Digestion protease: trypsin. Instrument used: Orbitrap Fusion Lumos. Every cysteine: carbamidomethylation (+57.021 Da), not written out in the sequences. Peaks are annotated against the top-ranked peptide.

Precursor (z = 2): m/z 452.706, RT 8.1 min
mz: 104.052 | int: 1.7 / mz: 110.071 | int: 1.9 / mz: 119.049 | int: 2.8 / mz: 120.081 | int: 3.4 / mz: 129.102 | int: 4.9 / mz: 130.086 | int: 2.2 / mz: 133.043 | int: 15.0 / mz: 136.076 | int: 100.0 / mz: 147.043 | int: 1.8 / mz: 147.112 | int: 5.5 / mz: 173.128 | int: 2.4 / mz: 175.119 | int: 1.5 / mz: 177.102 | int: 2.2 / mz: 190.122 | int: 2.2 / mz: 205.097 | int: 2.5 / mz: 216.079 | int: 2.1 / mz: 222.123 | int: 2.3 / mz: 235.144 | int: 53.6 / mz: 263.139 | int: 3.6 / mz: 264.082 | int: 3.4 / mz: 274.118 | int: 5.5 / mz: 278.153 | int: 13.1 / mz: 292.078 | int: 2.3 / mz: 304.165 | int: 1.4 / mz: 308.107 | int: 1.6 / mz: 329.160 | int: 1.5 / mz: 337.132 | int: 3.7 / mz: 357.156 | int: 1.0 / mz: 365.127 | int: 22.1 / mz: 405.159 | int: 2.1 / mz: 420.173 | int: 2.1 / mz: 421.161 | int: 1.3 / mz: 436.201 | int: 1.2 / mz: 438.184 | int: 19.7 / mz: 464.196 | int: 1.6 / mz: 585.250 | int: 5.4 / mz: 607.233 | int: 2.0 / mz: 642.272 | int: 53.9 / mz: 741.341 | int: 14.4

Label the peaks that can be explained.
147.112 y1 +K, 278.153 y2 +M, 438.184 y3 +C, 585.250 y4 +F, 642.272 y5 +G, 741.341 y6 +V, 263.139 b2 +YV, 129.102 y1-H2O, 130.086 y1-NH3, 420.173 y3-H2O, 421.161 y3-NH3, 235.144 a2, 177.102 GF-CO internal, 205.097 GF internal, 264.082 CM-CO internal, 292.078 CM internal, 304.165 VGF internal, 308.107 FC internal, 365.127 GFC internal, 464.196 VGFC internal, 104.052 immonium M, 120.081 immonium F, 133.043 immonium C(cam), 136.076 immonium Y

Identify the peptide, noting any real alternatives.
YVGFCMK 99%

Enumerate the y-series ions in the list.
y1, y2, y3, y4, y5 and y6.